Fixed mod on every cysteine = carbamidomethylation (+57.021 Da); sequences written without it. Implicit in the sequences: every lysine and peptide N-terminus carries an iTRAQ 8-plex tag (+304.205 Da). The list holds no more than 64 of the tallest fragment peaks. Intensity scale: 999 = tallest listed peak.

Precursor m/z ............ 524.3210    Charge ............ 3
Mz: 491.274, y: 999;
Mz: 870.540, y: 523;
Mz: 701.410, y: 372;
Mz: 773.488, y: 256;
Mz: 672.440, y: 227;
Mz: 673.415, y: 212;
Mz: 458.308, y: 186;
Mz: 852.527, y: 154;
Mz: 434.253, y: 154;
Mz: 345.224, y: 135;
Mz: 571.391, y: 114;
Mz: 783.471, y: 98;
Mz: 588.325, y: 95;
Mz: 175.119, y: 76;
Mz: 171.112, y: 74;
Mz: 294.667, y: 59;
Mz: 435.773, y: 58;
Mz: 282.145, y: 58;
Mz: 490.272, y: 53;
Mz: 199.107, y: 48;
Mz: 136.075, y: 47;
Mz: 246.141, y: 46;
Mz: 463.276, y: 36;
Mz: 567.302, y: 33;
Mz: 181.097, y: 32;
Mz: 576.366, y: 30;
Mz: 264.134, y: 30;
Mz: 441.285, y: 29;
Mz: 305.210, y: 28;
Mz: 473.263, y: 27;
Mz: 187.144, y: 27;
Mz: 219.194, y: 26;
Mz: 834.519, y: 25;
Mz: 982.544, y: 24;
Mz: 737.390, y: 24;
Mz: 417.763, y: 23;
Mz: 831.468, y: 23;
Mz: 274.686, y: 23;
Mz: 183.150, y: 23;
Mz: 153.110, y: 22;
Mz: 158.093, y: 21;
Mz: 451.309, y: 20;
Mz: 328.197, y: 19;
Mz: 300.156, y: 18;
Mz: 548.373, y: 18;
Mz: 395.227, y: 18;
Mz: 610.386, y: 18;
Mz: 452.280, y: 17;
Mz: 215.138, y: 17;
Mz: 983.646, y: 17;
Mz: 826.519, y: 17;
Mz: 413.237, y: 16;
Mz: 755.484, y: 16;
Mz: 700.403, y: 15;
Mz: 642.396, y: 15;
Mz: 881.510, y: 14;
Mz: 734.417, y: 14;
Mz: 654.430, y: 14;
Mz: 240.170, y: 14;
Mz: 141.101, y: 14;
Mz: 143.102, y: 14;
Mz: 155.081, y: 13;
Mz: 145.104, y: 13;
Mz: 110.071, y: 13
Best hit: EGPLPTTILGLR
Reliability: high, 99%
Other possibilities: -
PTMs: only the fixed ones; Monoisotopic mass: 1569.9397 Da; Matched intensity: 83%; Cleavages seen: 10 of 11; Species: Phaeodactylum tricornutum; Measured neutral mass: 1569.941 Da; Order taken from the database: G10-L11
Fragment matches:
internal GP	155.081
y1-17	158.093
internal LG	171.112
y1	175.119
internal PT-18	181.097
internal TI-28	187.144
internal PT	199.107
internal TI	215.138
internal PTT-18	282.145
internal PTT	300.156
tag ion	305.210
y3-17	328.197
y3	345.224
internal LPTT	413.237
b1	434.253
y8^2+	435.773
y4-17	441.285
y4	458.308
a2	463.276
b2-18	473.263
b2	491.274
y5	571.391
b3	588.325
y6-18	654.430
y6	672.440
a4	673.415
b4	701.410
y7-18	755.484
y7	773.488
y8-18	852.527
y8	870.540
b6-18	881.510
b7-18	982.544

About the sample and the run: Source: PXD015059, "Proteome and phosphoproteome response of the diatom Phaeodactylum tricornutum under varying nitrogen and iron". Material from Phaeodactylum tricornutum was analysed. The sample: material: cells. Proteins were cut into peptides with trypsin. Instrument used: LTQ Orbitrap Velos.